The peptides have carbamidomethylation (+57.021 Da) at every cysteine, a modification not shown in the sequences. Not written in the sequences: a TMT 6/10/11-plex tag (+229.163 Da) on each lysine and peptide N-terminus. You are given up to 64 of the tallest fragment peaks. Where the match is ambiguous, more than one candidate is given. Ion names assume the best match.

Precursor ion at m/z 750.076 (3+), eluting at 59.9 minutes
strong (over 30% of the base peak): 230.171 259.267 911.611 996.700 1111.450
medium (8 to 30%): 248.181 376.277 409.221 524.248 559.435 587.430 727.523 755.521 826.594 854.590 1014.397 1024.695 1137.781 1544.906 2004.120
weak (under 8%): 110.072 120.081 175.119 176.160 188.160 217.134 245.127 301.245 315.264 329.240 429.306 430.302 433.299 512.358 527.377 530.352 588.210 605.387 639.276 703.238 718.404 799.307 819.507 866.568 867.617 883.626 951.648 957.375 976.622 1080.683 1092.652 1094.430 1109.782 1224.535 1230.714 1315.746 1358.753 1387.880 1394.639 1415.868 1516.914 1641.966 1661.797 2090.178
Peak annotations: y1 +R at 175.119 | y3 +FS at 409.221 | y4 +D at 524.248 | y5 +N[Deamidated] at 639.276 | y6 +C at 799.307 | y8 +GT at 957.375 | y9 +G at 1014.397 | y10 +P at 1111.450 | y11 +L at 1224.535 | y13 +GI at 1394.639 | y16 +PAV at 1661.797 | b1 +K at 587.430 | b3 +PA at 755.521 | b4 +V at 854.590 | b5 +G at 911.611 | b6 +I at 1024.695 | b7 +L at 1137.781 | y2-17 at 245.127 | y10-17 at 1094.430 | a1 at 559.435 | a3 at 727.523 | a4 at 826.594 | a6 at 996.700 | a7 at 1109.782 | internal PGGTCN[Deamidated] at 588.210 | Imm-F at 120.081 | whole tag at 230.171
Matches:
1. KPAVGILPGGTCN[Deamidated]DFSR	very high, 99%
Modifications: deamidation on N13 | Elemental formula: C93[13C]8H164N24[15N]2O29S | Theoretical neutral mass: 2247.2087 Da | Matched intensity: 60% | Backbone bonds with an ion: 13 of 16 | From protein: Putative lipid kinase BmrU (bmrU, P39074) | Residues: 84-100 | Organism: Bacillus subtilis | Measured neutral mass: 2247.206 Da | Stretches of unproven order: P2-A3, G10-T11, F15-S16

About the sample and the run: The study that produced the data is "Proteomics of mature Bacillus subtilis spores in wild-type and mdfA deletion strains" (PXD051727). The sample was sourced from Bacillus subtilis PY79. Sample conditions: strain: PY79; material: mature spores; extract: high pH reversed-phase peptide fraction; fraction: 6. Protease for the digest: trypsin. The data come from Orbitrap Fusion.